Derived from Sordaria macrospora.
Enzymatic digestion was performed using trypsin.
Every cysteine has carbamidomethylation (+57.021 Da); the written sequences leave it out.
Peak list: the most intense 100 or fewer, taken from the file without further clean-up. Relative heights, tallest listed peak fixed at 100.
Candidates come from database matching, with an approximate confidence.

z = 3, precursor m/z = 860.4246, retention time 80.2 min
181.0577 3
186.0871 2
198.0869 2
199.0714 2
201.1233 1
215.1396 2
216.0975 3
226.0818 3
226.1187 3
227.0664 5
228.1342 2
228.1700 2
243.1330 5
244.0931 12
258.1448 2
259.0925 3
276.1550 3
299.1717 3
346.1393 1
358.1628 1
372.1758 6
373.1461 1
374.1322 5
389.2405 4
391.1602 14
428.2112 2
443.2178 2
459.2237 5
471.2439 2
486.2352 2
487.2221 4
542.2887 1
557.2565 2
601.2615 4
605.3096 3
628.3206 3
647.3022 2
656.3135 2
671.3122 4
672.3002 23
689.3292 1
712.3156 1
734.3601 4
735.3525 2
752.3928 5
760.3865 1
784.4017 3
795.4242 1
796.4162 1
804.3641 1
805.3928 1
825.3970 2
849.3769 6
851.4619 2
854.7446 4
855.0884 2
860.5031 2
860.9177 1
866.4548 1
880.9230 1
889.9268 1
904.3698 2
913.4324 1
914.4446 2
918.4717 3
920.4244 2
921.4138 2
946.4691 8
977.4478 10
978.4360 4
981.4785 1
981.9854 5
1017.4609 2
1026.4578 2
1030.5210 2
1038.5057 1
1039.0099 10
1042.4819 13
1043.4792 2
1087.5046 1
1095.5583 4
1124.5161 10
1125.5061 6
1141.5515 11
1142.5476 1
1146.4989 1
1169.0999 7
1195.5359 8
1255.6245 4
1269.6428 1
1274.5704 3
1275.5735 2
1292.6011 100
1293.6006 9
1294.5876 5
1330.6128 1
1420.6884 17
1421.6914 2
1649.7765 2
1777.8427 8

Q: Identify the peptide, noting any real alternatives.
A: QDFLNALEEVKPAFGADESELEK, probability 0.99

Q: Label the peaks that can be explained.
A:
186.0871 int. NA
215.1396 int. LE-CO
216.0975 a2
226.0818 b2-H2O
227.0664 b2-NH3
228.1342 int. LN
228.1700 int. VK
243.1330 int. LE
244.0931 b2
258.1448 y2-H2O
259.0925 int. EE
276.1550 y2
299.1717 int. LNA
358.1628 int. EEV
372.1758 int. LEE
373.1461 b3-H2O
374.1322 b3-NH3
389.2405 y3
391.1602 b3
428.2112 int. NALE
471.2439 int. LEEV
486.2352 b4-H2O
487.2221 b4-NH3
601.2615 b5-NH3
605.3096 y5
671.3122 b6-H2O
672.3002 b6-NH3
689.3292 b6
734.3601 y6
760.3865 y14++
784.4017 b7-H2O
849.3769 y7
854.7446 precursor-NH3+++
880.9230 y16-NH3++
913.4324 b8-H2O
914.4446 b17-H2O++
920.4244 y8
977.4478 y9
981.4785 y18++
1038.5057 y19++
1042.4819 b9-H2O
1043.4792 b9-H2O M+1
1087.5046 b20-NH3++
1124.5161 y10
1141.5515 b10-H2O
1142.5476 b10-H2O M+1
1195.5359 y11
1269.6428 b11-H2O
1274.5704 y12-H2O
1275.5735 y12-H2O M+1
1292.6011 y12
1293.6006 y12 M+1
1420.6884 y13
1421.6914 y13 M+1
1777.8427 y16

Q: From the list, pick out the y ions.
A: y2, y3, y5, y6, y7, y8, y9, y10, y11, y12, y13, y14, y16, y18 and y19.